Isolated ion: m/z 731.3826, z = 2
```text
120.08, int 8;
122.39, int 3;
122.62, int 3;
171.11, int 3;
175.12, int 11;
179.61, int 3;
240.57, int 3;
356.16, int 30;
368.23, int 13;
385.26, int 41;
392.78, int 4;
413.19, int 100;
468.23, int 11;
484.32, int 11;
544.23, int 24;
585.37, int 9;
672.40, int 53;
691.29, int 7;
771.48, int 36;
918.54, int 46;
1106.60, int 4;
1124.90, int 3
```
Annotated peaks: 120.08 imm. F; 171.11 int LG; 175.12 y1; 356.16 b3; 368.23 y3-NH3; 385.26 y3; 413.19 b4; 484.32 y4; 544.23 b5; 585.37 y5; 672.40 y6; 691.29 b6; 771.48 y7; 918.54 y8; 1106.60 y10
Rank 1: [-17.0265]-QMLGMFVSTVPLR
Conf.: 0.99
PTMs: cyclisation to pyroglutamate on the N-terminus; Chemical formula: C66H108N16O17S2; Calculated monoisotopic mass: 1460.7520 Da; Error: -0.9 ppm; Explained intensity: 93%; Backbone bonds with an ion: 9 of 12; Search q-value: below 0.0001; Protein's organism: Bacillus subtilis; Stretches of unproven order: Q1-L3, P11-L12

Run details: The sample was prepared from Bacillus subtilis subsp. subtilis str. 168. Proteolytic enzyme: trypsin. Spectra from Q Exactive.